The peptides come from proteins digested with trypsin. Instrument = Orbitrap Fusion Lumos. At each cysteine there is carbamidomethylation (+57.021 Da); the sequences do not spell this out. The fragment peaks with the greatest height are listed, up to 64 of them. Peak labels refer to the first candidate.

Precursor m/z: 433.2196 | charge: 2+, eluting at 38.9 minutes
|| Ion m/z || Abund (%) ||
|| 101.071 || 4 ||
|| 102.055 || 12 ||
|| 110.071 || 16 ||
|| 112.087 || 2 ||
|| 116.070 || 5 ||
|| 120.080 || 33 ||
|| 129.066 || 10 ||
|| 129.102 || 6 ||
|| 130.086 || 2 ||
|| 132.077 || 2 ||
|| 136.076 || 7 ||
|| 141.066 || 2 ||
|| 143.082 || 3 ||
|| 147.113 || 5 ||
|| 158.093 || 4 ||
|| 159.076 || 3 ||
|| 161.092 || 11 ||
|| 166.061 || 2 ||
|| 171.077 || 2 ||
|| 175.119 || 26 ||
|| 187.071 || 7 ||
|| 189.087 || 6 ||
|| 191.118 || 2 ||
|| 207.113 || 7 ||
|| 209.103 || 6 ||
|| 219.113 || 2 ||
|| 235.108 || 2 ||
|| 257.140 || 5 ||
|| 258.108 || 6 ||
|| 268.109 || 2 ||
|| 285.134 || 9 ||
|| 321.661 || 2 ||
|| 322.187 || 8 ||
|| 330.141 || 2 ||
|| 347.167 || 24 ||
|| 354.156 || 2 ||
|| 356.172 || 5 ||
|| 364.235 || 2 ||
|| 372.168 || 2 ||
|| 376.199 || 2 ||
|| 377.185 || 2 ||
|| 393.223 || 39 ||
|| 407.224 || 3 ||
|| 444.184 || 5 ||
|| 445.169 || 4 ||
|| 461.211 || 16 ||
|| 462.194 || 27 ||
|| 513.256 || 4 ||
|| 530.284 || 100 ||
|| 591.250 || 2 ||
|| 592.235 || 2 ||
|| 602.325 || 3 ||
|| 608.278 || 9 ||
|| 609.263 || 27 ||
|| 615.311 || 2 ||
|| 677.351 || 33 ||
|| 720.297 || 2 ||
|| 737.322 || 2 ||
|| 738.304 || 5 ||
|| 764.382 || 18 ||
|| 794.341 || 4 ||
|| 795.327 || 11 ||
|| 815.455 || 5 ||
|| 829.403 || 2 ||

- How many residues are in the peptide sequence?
  7 residues long.

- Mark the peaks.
  175.119 → y1+
322.187 → y2+
393.223 → y3+
530.284 → y4+
677.351 → y5+
764.382 → y6+
189.087 → b2+
158.093 → y1-NH3+
376.199 → y3-NH3+
513.256 → y4-NH3+
171.077 → b2-H2O+
161.092 → a2+
191.118 → internal AF-CO
207.113 → internal SF-CO
209.103 → internal HA
219.113 → internal AF
235.108 → internal SF
257.140 → internal FH-CO
285.134 → internal FH
354.156 → internal SFH-H2O
356.172 → internal FHA
372.168 → internal SFH
110.071 → immonium H
112.087 → immonium R-NH3
120.080 → immonium F

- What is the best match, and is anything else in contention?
  TSFHAFR
Probability: 0.99

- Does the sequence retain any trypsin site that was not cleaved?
  There are none.

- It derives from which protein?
  Mitochondrial 2-oxoglutarate/malate carrier protein (g.40966, A0A1B6FLT0, Cuerna arida), residues 52 to 58.

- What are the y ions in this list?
  y1, y2, y3, y4, y5 and y6.

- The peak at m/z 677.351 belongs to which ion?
  m/z: 677.351 | Ion: y5+ | Description: the last 5 residues (FHAFR), charge 1+